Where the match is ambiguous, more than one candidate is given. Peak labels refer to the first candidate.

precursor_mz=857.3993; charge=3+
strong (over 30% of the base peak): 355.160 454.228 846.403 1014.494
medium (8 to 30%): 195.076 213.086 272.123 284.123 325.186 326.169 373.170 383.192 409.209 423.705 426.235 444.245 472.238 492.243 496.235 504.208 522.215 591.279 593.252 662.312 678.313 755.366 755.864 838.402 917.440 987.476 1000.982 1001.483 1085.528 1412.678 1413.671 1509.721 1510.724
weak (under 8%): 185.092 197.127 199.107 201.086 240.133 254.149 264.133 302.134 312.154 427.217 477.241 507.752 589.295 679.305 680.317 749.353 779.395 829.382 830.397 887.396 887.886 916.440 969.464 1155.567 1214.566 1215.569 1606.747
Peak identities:
y10	1014.49
y8	846.40
b4-H2O	355.16
b5-H2O	454.23
y8^2	423.71
internal PD	213.09
y11	1085.53
y15^2 M+1	755.86
y15^2	755.37
b4	373.17
internal PDL	326.17
internal AET-H2O	284.12
y20-H3PO4^2 M+1	1001.48
y17-H3PO4^2	838.40
y9	917.44
y15 M+1	1510.72
y6	678.31
y14 M+1	1413.67
y14	1412.68
b3	272.12
y5	591.28
a5	444.25
y20-H3PO4^2	1000.98
b5	472.24
y15	1509.72
internal PPTEA	496.24
y7	749.35
internal VPD	312.15
internal ETVP	427.22
internal VP	197.13
internal PD-CO	185.09
b8-H2O	779.40
internal PT	199.11
y17^2	887.40
internal APA	240.13
y8-NH3	829.38
y10^2	507.75
y12 M+1	1215.57
internal AET	302.13
y4	477.24
y12	1214.57
internal AE	201.09
Rank 1: AAETVPDLPS[Phospho]PPTEAPAPASNTSNR
ID confidence: 99%
Modified residues: phosphorylation on S10; Calculated monoisotopic mass: 2569.1697 Da; Error: +2.5 ppm; Cleavages seen: 15 of 24; Taxon: Rattus norvegicus; Measured neutral mass: 2569.176 Da

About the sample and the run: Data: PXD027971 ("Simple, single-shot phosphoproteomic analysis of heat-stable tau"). Species listed for the study: Macaca mulatta and Rattus norvegicus. The enzyme used for digestion was trypsin. Tandem mass spectra were obtained on Q Exactive.